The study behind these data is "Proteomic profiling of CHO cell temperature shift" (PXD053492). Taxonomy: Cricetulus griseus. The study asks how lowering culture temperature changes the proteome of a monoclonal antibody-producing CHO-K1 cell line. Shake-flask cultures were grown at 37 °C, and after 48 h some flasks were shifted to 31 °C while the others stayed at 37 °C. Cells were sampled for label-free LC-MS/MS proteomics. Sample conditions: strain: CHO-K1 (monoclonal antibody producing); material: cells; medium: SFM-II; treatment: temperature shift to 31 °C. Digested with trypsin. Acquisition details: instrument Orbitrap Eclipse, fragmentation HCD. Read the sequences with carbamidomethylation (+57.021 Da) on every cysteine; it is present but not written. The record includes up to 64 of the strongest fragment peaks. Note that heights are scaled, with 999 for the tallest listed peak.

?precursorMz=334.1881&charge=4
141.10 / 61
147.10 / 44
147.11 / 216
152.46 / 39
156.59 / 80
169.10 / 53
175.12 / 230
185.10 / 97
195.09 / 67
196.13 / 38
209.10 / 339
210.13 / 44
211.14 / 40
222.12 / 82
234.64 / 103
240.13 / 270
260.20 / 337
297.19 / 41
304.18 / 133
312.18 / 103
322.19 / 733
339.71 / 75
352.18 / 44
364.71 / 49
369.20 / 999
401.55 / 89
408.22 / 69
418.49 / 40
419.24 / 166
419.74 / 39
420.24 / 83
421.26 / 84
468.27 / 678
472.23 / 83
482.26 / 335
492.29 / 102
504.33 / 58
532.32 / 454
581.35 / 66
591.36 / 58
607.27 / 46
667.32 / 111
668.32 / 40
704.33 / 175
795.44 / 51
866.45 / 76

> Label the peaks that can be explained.
ion	m/z
y1 +K	147.11
y2 +I	260.20
y5 +YED	667.32
y7 +AK	866.45
y8^2 +P	482.26

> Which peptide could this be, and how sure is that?
LEKPAKYEDIK
Assignment confidence: 0.99
Apparently also in the isolation window: HALPLVGHR (3+, m/z 333.87): y1 175.12, b2 209.10, y2 312.18, b3 322.19, y3 369.20, b4 419.24, y4 468.27, b5 532.32, y5 581.35